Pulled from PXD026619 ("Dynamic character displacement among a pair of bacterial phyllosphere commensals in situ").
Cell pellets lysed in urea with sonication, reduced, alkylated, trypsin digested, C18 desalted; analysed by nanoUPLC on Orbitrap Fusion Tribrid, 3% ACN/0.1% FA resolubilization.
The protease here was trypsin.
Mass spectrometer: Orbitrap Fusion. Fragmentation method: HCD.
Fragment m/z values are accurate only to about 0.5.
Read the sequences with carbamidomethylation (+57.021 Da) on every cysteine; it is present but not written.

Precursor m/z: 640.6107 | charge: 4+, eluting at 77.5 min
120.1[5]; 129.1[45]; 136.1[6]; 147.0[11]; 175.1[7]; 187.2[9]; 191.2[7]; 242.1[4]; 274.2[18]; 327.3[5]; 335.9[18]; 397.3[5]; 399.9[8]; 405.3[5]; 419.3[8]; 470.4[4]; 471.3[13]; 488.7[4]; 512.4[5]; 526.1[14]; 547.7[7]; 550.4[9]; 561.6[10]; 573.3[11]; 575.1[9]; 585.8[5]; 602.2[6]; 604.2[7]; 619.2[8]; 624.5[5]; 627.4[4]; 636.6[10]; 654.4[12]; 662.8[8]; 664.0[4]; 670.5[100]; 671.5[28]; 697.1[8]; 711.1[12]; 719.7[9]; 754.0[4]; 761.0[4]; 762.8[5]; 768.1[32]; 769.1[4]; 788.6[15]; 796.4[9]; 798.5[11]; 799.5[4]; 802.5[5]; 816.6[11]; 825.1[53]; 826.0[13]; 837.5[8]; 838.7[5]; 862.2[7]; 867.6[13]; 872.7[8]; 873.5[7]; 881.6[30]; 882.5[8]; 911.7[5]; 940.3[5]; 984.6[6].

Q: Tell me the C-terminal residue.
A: Arginine [R].

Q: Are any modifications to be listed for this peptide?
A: None.

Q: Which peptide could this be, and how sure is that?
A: AKRDPIGVFHDALNNIKPGIEVR
Probability: 99%

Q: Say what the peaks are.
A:
- Imm-F, 120.1
- y(1)+, 175.1
- y(2)+, 274.2
- y(6)++, 335.9
- y(7)++, 399.9
- b(8)++, 419.3
- b(4)+, 471.3
- y(14)+++, 526.1
- b(15)+++ or b(5)-H2O+, 550.4
- b(10)++, 561.6
- y(5)+, 573.3
- y(15)+++, 575.1
- b(11)++, 619.2
- b(12)++, 654.4
- y(12)++, 662.8
- y(6)+, 670.5
- y(6)+ M+1, 671.5
- b(13)++ or y(13)-H2O++, 711.1
- y(13)++ or b(20)+++, 719.7
- b(14)++, 768.1
- y(14)++, 788.6
- y(7)+, 798.5
- y(7)+ M+1, 799.5
- b(15)++, 825.1
- b(8)+, 837.5
- b(8)+ M+1, 838.7
- y(15)++, 862.2
- b(16)++, 881.6
- b(9)+, 984.6

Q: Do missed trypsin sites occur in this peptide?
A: Yes: after K2 and R3 (2 in all).